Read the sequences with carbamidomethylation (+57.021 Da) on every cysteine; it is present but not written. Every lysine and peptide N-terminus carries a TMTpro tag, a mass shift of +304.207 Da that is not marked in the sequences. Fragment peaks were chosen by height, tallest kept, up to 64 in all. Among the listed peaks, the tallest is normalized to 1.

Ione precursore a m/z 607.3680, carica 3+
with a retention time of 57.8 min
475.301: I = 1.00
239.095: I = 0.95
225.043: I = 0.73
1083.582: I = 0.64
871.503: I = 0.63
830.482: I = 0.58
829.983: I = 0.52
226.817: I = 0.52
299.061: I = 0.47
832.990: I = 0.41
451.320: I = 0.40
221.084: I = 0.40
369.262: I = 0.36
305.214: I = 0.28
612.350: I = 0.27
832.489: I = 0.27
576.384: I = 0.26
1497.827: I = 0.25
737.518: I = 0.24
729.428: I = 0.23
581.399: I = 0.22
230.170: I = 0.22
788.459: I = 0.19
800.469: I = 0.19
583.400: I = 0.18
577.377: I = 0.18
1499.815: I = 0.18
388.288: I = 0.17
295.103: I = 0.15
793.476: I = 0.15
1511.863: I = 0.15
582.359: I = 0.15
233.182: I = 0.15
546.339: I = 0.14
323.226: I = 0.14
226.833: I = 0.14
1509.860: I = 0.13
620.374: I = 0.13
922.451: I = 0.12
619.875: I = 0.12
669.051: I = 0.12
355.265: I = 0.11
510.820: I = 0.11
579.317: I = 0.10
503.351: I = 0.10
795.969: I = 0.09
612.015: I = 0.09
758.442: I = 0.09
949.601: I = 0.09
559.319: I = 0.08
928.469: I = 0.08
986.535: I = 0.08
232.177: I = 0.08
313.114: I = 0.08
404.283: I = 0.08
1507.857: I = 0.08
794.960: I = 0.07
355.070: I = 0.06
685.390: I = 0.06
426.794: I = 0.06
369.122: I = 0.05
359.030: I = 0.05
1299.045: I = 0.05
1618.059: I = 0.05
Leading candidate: KPN(deam)AAFMK (0.99)
PTMs: deamidation on N3; Molecular formula: C65[13C]21H141N13[15N]6O20S; Share of listed intensity explained: 33%; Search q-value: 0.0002; Species: Bdellovibrio bacteriovorus
Ions assigned: intact tag = 305.214, b(1)++ = 369.262, y(1)+ = 451.320, b(3)++ = 475.301, b(4)++ = 510.820, b(5)++ = 546.339, y(2)+ = 582.359, b(6)++ = 619.875, b(6)++ iso1 = 620.374, b(7)++ = 685.390, y(3)+ = 729.428, b(1)+ = 737.518, y(4)+ = 800.469, y(5)+ = 871.503, b(3)+ = 949.601, y(6)+ = 986.535, y(7)+ = 1083.582

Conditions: Digestion protease: trypsin. The instrument was Orbitrap Fusion Lumos.